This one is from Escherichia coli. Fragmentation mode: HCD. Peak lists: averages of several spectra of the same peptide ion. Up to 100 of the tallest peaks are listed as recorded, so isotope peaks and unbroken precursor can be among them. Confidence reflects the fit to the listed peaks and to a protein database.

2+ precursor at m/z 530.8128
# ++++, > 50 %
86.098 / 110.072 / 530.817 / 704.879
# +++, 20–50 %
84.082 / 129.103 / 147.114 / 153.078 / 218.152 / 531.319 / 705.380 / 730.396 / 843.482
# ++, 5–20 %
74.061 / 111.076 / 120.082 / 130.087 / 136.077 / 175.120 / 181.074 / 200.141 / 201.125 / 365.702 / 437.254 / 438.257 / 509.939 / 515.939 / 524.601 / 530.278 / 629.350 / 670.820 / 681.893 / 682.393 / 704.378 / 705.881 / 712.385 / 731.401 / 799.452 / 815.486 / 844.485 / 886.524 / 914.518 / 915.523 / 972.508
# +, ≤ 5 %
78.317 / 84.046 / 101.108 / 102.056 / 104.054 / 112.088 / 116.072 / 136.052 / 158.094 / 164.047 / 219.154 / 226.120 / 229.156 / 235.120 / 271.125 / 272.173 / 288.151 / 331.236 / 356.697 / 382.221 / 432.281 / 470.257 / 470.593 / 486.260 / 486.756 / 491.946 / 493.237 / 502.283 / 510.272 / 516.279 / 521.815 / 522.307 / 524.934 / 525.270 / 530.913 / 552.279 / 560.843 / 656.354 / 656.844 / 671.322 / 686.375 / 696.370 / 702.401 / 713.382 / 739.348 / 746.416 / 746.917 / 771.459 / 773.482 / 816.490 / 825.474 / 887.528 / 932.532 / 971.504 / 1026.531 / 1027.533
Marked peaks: imm. T (74.061) | imm. E-H2O (84.046) | imm. K-NH3 (84.082) | imm. L/I (86.098) | imm. K (101.108) | imm. E (102.056) | imm. M (104.054) | imm. R-NH3 (112.088) | y1-H2O (129.103) | y1-NH3 (130.087) | y1 (147.114) | y2-H2O (200.141) | y2-NH3 (201.125) | y2 (218.152) | y2+i (219.154) | b2-NH3 (271.125) | b2 (288.151) | y3 (331.236) | b6-H2O^2 (356.697) | b6^2 (365.702) | y4 (432.281) | p-H2O^2 (521.815) | p-NH3^2 (522.307) | p^2 (530.817) | p^2+i (531.319) | b5 (629.350) | a6 (702.401) | b6-H2O (712.385) | b6-H2O+i (713.382) | b6 (730.396) | b6+i (731.401) | y7 (773.482) | a7 (815.486) | a7+i (816.490) | b7-H2O (825.474) | b7 (843.482) | b7+i (844.485) | a8 (886.524) | a8+i (887.528) | b8 (914.518) | b8+i (915.523)
Peptide: MRIEVTIAK (almost certain, 99%)
Modified residues: none; Molecular formula: C46H85N13O13S; Calculated mass: 1059.6111 Da; Bond coverage: 5 of 8; Protein: DNA damage-inducible protein I (dinI, P0ABR1); Order not shown by the fragments: M1-R2, I3-V5